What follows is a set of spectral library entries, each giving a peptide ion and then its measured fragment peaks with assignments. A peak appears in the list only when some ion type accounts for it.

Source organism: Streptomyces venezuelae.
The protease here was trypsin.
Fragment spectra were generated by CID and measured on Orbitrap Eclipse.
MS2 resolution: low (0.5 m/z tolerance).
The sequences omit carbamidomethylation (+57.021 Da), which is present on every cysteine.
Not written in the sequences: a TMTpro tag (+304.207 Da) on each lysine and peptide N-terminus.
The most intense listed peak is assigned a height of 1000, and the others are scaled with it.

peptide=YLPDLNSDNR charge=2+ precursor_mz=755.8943
272.15|76 [y2-NH3]
289.15|364 [y2]
440.35|95 [a1]
468.33|338 [b1]
553.45|61 [a2]
581.43|564 [b2]
588.29|16 [y5-NH3]
605.31|31 [y5]
718.42|948 [y6]
719.38|54 [y6 iso1]
747.36|430 [p-H2O^2+]
793.56|878 [b4]
794.57|31 [b4 iso1]
833.49|37 [y7]
906.63|90 [b5]
913.53|38 [y8-NH3]
930.55|552 [y8]
931.53|19 [y8 iso1]
1020.69|81 [b6]
1025.65|17 [y9-H2O]
1043.60|280 [y9]
1044.66|22 [y9 iso1]
1107.78|24 [b7]
1204.70|15 [b8-H2O]
1205.65|18 [b8-NH3]
1222.77|1000 [b8]
1336.86|101 [b9]
1337.82|44 [b9 iso1]
Conf.: very strong

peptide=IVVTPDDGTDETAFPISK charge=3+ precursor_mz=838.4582
374.74|147 [y4^2+]
418.40|38 [b1]
448.42|148 [y5^2+]
451.38|112 [y1]
517.41|24 [b2]
538.42|143 [y2]
539.36|14 [y2 iso1]
616.51|98 [b3]
617.47|21 [b3 iso1]
717.56|126 [b4]
718.51|29 [b4 iso1]
748.57|944 [y4]
749.56|242 [y4 iso1]
765.64|141 [b12-H2O^2+]
774.62|127 [b12^2+]
801.18|1000 [b13-H2O^2+]
810.09|254 [b13^2+]
874.70|69 [b14-H2O^2+]
883.46|392 [b14^2+]
895.66|207 [y5]
896.61|62 [y5 iso1]
932.24|36 [b15^2+]
966.69|29 [y6]
967.68|13 [y6 iso1]
1032.37|115 [b17^2+]
1067.76|18 [y7]
1446.81|18 [b11]
1619.03|58 [b13]
1619.92|39 [b13 iso1]
1766.02|82 [b14]
1766.92|65 [b14 iso1]
Conf.: very strong

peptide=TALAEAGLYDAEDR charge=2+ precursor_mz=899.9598
406.39|233 [b1]
477.31|221 [b2]
490.32|554 [y4]
562.37|113 [a3]
590.43|396 [b3]
605.31|121 [y5]
661.45|260 [b4]
790.55|475 [b5]
861.58|268 [b6]
891.07|514 [p-H2O^2+]
918.69|123 [b7]
938.54|294 [y8]
1009.52|444 [y9]
1031.71|233 [b8]
1138.61|204 [y10]
1139.46|76 [y10 iso1]
1194.76|255 [b9]
1209.66|679 [y11]
1309.83|1000 [b10]
1322.80|265 [y12]
1323.65|70 [y12 iso1]
1380.81|63 [b11]
1393.72|346 [y13]
1509.96|255 [b12]
1606.97|73 [b13-H2O]
1624.88|751 [b13]
Conf.: very strong

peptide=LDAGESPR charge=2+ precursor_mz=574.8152
175.12|62 [y1]
272.23|51 [y2]
359.23|443 [y3]
418.37|98 [b1]
505.40|27 [a2]
515.32|59 [b2-H2O]
533.41|996 [b2]
565.90|243 [p-H2O^2+]
604.43|46 [b3]
616.39|1000 [y6]
617.36|33 [y6 iso1]
661.49|38 [b4]
731.43|117 [y7]
790.55|614 [b5]
859.56|47 [b6-H2O]
877.54|232 [b6]
974.66|44 [b7]
975.63|29 [b7 iso1]
Conf.: very strong

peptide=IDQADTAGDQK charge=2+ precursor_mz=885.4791
390.37|46 [a1]
418.31|113 [b1]
451.27|85 [y1]
533.39|431 [b2]
561.46|79 [y2-H2O]
562.45|199 [y2-NH3]
579.40|609 [y2]
580.37|32 [y2 iso1]
661.46|131 [b3]
694.39|59 [y3]
704.52|28 [a4]
732.51|269 [b4]
751.51|138 [y4]
822.59|107 [y5]
847.54|1000 [b5]
848.43|39 [b5 iso1]
876.63|341 [p-H2O^2+]
905.61|23 [y6-H2O]
923.62|929 [y6]
924.80|45 [y6 iso1]
948.60|113 [b6]
1001.64|26 [b7-H2O]
1019.66|115 [b7]
1038.65|338 [y7]
1076.61|73 [b8]
1109.65|130 [y8]
1173.67|78 [b9-H2O]
1191.66|783 [b9]
1192.59|61 [b9 iso1]
1220.72|195 [y9-NH3]
1237.76|337 [y9]
1319.76|117 [b10]
1352.77|266 [y10]
Conf.: very strong